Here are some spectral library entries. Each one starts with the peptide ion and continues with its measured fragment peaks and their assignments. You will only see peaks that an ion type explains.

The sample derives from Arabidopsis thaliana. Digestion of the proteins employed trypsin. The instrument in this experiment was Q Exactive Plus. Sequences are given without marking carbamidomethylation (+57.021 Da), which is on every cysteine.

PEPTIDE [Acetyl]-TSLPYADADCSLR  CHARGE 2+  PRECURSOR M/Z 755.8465
* 136.075 -> 20.8 [immonium Y]
* 175.119 -> 8.4 [y1]
* 213.087 -> 31.7 [b2-H2O]
* 231.097 -> 11.6 [b2]
* 280.165 -> 4.6 [internal SLP-H2O]
* 298.175 -> 19.8 [internal SLP]
* 316.186 -> 11.2 [a3]
* 326.171 -> 14.9 [b3-H2O]
* 332.160 -> 6.7 [internal PYA]
* 344.182 -> 7.1 [b3]
* 447.186 -> 4.6 [internal PYAD]
* 535.265 -> 8.3 [y4]
* 584.257 -> 18.0 [y10^2+]
* 650.293 -> 5.1 [y5]
* 721.327 -> 20.3 [y6]
* 836.357 -> 15.5 [y7]
* 907.392 -> 25.7 [y8]
* 1070.461 -> 18.7 [y9]
* 1167.510 -> 100.0 [y10]
Conf.: 0.99

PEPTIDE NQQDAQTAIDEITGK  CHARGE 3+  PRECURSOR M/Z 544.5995
* 129.102 -> 100.0 [y1-H2O]
* 130.086 -> 23.3 [y1-NH3]
* 147.112 -> 31.9 [y1]
* 186.124 -> 12.1 [y2-H2O]
* 201.123 -> 26.6 [y4-NH3^2+]
* 204.134 -> 20.6 [y2]
* 243.109 -> 13.1 [b2]
* 305.181 -> 38.6 [y3]
* 540.204 -> 14.3 [b5-NH3]
* 557.229 -> 14.4 [b5]
* 662.338 -> 50.3 [y6]
* 775.420 -> 45.3 [y7]
* 846.453 -> 17.4 [y8]
Conf.: 0.99

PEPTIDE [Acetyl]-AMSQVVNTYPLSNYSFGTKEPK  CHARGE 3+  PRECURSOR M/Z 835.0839
* 183.149 -> 19.2 [internal PL-CO]
* 187.108 -> 11.7 [y3^2+]
* 198.087 -> 9.5 [internal SQ-H2O]
* 211.144 -> 12.3 [internal PL]
* 214.119 -> 9.1 [internal VN]
* 216.098 -> 39.4 [internal SQ]
* 244.166 -> 28.3 [y2]
* 245.095 -> 48.5 [b2]
* 297.155 -> 15.2 [internal SQV-H2O]
* 314.117 -> 23.3 [b3-H2O]
* 315.166 -> 30.1 [internal SQV]
* 329.127 -> 9.7 [internal MSQ-H2O]
* 332.127 -> 25.0 [b3]
* 347.138 -> 16.9 [internal MSQ]
* 414.235 -> 9.2 [internal SQVV]
* 442.174 -> 18.0 [b4-H2O]
* 460.181 -> 26.2 [b4]
* 559.252 -> 24.2 [b5]
* 659.378 -> 6.7 [y6]
* 734.378 -> 58.8 [y13^2+]
* 806.440 -> 7.9 [y7]
* 815.908 -> 20.3 [y14^2+]
* 866.431 -> 8.7 [y15^2+]
* 893.472 -> 14.8 [y8]
* 914.941 -> 9.0 [y16-NH3^2+]
* 923.456 -> 17.9 [y16^2+]
* 964.481 -> 10.7 [y17-NH3^2+]
* 972.987 -> 23.6 [y17^2+]
* 1022.524 -> 13.4 [y18^2+]
* 1056.530 -> 10.5 [y9]
* 1170.578 -> 10.9 [y10]
* 1257.611 -> 21.1 [y11]
* 1370.690 -> 7.9 [y12]
* 1450.723 -> 8.5 [y13-NH3]
* 1467.748 -> 100.0 [y13]
* 1630.820 -> 10.2 [y14]
Conf.: 0.90

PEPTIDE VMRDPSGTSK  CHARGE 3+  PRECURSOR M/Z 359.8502
* 84.081 -> 75.6 [immonium K-NH3]
* 101.108 -> 5.8 [immonium K]
* 104.053 -> 19.1 [immonium M]
* 112.087 -> 5.3 [immonium R-NH3]
* 129.103 -> 78.4 [y1-H2O]
* 130.087 -> 28.7 [y1-NH3]
* 147.113 -> 48.1 [y1]
* 185.092 -> 5.6 [internal PS]
* 203.121 -> 19.4 [a2]
* 216.134 -> 15.0 [y2-H2O]
* 234.145 -> 41.9 [y2]
* 251.626 -> 27.6 [b4^2+]
* 272.137 -> 7.8 [internal RD]
* 288.653 -> 5.4 [y6^2+]
* 300.152 -> 4.7 [b5^2+]
* 335.193 -> 9.8 [y3]
* 374.204 -> 9.5 [y4-H2O]
* 392.215 -> 22.2 [y4]
* 403.176 -> 45.5 [internal MRD]
* 414.192 -> 5.1 [b8-NH3^2+]
* 415.211 -> 7.6 [y8-H2O^2+]
* 424.218 -> 26.2 [y8^2+]
* 479.247 -> 18.4 [y5]
* 480.732 -> 30.7 [y9-H2O^2+]
* 489.738 -> 100.0 [y9^2+]
* 502.246 -> 30.6 [b4]
* 558.286 -> 7.1 [y6-H2O]
* 559.270 -> 5.5 [y6-NH3]
* 576.299 -> 20.5 [y6]
* 673.315 -> 5.4 [y7-H2O]
Conf.: 0.99